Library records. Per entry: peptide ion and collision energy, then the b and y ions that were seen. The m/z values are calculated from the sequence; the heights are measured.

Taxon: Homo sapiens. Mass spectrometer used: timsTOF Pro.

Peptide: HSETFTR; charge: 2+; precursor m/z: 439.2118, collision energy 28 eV
225.098 34 b2
423.235 30 y3
455.188 26 b4
524.283 26 y4
602.257 9 b5
653.325 63 y5
703.305 21 b6
740.357 100 y6

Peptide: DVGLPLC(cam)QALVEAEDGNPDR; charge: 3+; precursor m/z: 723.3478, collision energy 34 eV
387.199 45 y3
501.242 100 y4
558.263 79 y5
673.290 97 y6
802.333 85 y7
873.370 35 y8
892.418 18 y16^2+
954.471 68 b9
977.470 56 y18^2+
1002.412 71 y9

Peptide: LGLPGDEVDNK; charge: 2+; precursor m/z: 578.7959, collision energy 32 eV
261.156 21 y2
438.271 22 b5
475.251 31 y4
604.294 54 y5
719.321 16 y6
776.342 100 y7
873.395 92 y8
986.479 31 y9
1043.500 22 y10

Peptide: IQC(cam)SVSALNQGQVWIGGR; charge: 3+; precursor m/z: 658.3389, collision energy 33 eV
242.150 100 b2
289.162 66 y3
402.181 94 b3
402.246 76 y4
588.281 28 b5
588.325 85 y5
687.394 81 y6
742.902 94 y14^2+
746.350 85 b7
815.452 50 y7
872.474 81 y8
930.463 50 y17^2+
973.477 53 b9
1000.532 16 y9
1101.536 54 b10
1114.575 95 y10
1158.557 53 b11

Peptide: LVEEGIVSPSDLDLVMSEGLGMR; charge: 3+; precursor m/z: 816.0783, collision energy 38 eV
213.160 30 b2
363.181 50 y3
440.704 65 y8^2+
471.245 47 b4
528.266 71 b5
533.286 100 y5
641.350 73 b6
662.329 92 y6
740.419 47 b7
749.361 40 y7
827.451 70 b8
880.402 39 y8
979.470 31 y9
1126.563 50 b11
1354.674 16 b13

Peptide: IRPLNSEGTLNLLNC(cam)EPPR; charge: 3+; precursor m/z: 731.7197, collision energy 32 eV
369.224 56 y3
386.674 96 y6^2+
480.329 54 b4
498.267 62 y4
541.304 58 b10^2+
594.372 100 b5
598.325 42 b11^2+
654.867 65 b12^2+
658.298 87 y5
681.404 84 b6
768.431 93 b14^2+
772.341 42 y6
810.447 38 b7
848.446 71 b15^2+
867.468 74 b8
885.425 66 y7
912.967 62 b16^2+
962.483 58 y17^2+
968.516 26 b9
998.509 58 y8
1081.600 16 b10
1112.552 54 y9
1195.643 32 b11
1308.727 40 b12

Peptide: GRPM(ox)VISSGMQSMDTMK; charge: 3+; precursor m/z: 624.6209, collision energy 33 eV
335.689 84 b6^2+
379.201 84 y3
458.218 7 b4
557.286 39 b5
625.268 40 y5
712.300 100 y6
757.403 48 b7
840.359 61 y7
901.456 48 b9
971.399 74 y8
1028.421 56 y9
1032.496 39 b10
1202.485 52 y11

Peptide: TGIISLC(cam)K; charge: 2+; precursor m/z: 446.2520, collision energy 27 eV
307.143 23 y2
420.228 38 y3
507.260 36 y4
585.361 17 b6
620.344 100 y5
733.428 22 y6
745.391 43 b7
790.449 29 y7

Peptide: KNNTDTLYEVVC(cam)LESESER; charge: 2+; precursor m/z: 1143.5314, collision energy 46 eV
573.263 46 b5
787.394 61 b7
1108.494 100 y9
1207.562 56 y10
1277.637 76 b11

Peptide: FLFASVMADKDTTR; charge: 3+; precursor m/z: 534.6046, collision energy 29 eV
261.160 25 b2
368.185 21 y6^2+
377.214 71 y3
469.224 47 y8^2+
492.241 18 y4
518.758 37 y9^2+
562.274 30 y10^2+
597.793 100 y11^2+
620.336 26 y5
671.327 39 y12^2+
727.869 35 y13^2+
735.363 57 y6
806.400 44 y7
867.443 25 b8
937.441 28 y8
1036.509 22 y9
1123.541 3 y10
1194.578 22 y11

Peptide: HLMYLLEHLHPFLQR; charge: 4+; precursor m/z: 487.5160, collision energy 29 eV
251.150 50 b2
273.131 79 b4^2+
303.178 51 y2
330.695 61 y5^2+
382.191 57 b3
386.215 22 b6^2+
416.262 33 y3
524.296 15 y8^2+
545.254 23 b4
563.330 45 y4
644.337 46 b10^2+
645.359 56 y10^2+
658.338 45 b5
660.383 100 y5
771.422 72 b6
797.442 74 y6
900.465 26 b7
910.526 50 y7
1037.524 45 b8
1176.627 43 y9
1287.667 20 b10

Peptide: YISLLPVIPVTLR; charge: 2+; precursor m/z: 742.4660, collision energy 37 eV
277.155 35 b2
364.187 52 b3
477.271 39 b4
585.372 22 y5
590.355 22 b5
698.456 74 y6
797.524 27 y7
894.577 100 y8
899.560 30 b8
1007.661 30 y9
1120.745 30 y10
1207.777 22 y11